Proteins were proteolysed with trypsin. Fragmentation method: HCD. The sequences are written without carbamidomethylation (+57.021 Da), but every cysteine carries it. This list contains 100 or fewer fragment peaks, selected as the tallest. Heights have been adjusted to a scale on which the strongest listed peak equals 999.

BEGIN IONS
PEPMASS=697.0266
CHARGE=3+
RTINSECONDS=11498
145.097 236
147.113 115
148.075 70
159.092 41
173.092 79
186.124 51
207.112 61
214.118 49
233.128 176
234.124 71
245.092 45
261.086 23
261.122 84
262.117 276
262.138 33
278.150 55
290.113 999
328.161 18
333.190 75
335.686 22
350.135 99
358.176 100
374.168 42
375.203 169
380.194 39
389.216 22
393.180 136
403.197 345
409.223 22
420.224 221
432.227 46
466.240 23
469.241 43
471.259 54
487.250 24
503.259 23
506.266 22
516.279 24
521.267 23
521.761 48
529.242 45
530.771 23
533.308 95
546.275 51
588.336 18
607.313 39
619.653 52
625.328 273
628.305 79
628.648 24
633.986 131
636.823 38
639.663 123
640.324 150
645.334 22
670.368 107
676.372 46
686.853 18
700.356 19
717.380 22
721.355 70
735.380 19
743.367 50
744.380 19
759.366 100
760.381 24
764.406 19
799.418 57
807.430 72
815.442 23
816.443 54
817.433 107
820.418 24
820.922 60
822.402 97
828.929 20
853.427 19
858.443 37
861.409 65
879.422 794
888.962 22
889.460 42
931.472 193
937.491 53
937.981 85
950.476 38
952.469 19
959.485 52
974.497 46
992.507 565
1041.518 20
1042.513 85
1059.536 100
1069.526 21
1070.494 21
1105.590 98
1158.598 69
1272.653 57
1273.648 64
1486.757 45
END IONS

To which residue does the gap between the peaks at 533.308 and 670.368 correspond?
The gap amounts to 137.060; the matching residue is histidine (H) at residue mass 137.059.

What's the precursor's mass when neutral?
Computed: 2088.058 Da. Method: (m/z − 1.00728) × 3.

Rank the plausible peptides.
(+43.01)-TAPYKNVNVQNFHISWK (prob. 99%)

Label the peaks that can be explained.
147.11 (y1), 333.19 (y2), 420.22 (y3), 533.31 (y4), 670.37 (y5), 335.69 (y5++), 409.22 (y6++), 1059.54 (y8), 807.43 (y13++), 888.96 (y14++), 937.49 (y15++), 625.33 (y15+++), 817.43 (b7), 931.47 (b8), 466.24 (b8++), 1158.60 (b10), 1272.65 (b11), 636.82 (b11++), 403.20 (y3-NH3), 516.28 (y4-NH3), 1041.52 (y8-H2O), 1042.51 (y8-NH3), 521.27 (y8-H2O++), 521.76 (y8-NH3++), 799.42 (b7-H2O), 628.31 (b11-NH3++), 328.16 (int. NVN), 389.22 (int. PYK), 503.26 (int. PYKN), 159.09 (imm. W), 889.46 (y14++ isotope), 1273.65 (b11 isotope)